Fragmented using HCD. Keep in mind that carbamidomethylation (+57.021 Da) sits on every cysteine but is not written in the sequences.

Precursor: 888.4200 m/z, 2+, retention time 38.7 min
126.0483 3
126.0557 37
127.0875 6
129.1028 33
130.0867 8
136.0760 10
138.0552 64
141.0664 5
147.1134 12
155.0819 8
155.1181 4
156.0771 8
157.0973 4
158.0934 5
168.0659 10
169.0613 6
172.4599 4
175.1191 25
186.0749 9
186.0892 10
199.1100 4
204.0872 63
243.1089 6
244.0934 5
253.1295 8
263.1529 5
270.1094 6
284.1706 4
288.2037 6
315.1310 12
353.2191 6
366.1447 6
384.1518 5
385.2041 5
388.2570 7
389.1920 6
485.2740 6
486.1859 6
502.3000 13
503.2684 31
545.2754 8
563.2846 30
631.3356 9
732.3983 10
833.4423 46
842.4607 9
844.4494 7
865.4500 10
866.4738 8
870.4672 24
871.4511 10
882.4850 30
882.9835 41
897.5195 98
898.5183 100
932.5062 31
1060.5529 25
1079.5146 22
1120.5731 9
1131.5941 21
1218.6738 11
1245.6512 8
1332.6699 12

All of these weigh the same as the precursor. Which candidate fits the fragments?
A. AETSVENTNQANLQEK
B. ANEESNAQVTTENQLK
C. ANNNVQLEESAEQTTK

B, that is, ANEESNAQVTTENQLK. Match counts for b and y ions: 2 for A, 13 for B and 2 for C.

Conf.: 0.90
Assigned peaks:
y1	147.11
y3	388.26
y4	502.30
y5	631.34
y6	732.40
y7	833.44
y8	932.51
y9	1060.55
y10	1131.59
y11	1245.65
y12	1332.67
b2	186.09
b3	315.13
y1-18	129.10
y1-17	130.09
y4-17	485.27
b2-17	169.06
a2	158.09